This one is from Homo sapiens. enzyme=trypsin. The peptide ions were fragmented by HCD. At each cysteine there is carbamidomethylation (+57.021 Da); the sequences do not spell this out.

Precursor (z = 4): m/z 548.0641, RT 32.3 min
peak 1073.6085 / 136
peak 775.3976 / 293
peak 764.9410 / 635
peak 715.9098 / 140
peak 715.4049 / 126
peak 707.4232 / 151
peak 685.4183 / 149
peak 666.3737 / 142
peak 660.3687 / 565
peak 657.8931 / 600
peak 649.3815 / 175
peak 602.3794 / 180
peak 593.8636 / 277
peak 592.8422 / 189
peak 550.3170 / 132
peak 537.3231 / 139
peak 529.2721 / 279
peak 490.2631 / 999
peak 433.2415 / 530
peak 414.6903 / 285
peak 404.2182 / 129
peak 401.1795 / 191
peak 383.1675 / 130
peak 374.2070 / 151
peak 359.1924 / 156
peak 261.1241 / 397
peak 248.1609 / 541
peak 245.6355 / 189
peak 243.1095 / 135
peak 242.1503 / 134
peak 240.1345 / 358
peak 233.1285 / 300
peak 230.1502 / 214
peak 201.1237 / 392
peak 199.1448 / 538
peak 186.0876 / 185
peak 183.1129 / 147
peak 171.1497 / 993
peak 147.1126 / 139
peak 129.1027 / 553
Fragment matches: y1-H2O 129.1027; y1 147.1126; a2 171.1497; int GQ 186.0876; b2 199.1448; y2-H2O 230.1502; int PY-CO 233.1285; int IQ 242.1503; int GGQ 243.1095; y5++ 245.6355; y2 248.1609; int PY 261.1241; y3-NH3 359.1924; int PYI 374.2070; y4 433.2415; y5 490.2631; y6-H2O 529.2721; b9++ 537.3231; b10++ 593.8636; b11-NH3++ 649.3815; b11++ 657.8931; y7 660.3687; b6 685.4183; b12++ 707.4232; b13++ 764.9410; y8 775.3976
Best candidate: VVEKKTKPYIQVDIGGGQTK with an M+1 precursor (good, 90%)
Molecular formula: C98H166N26O30 | Organism: Homo sapiens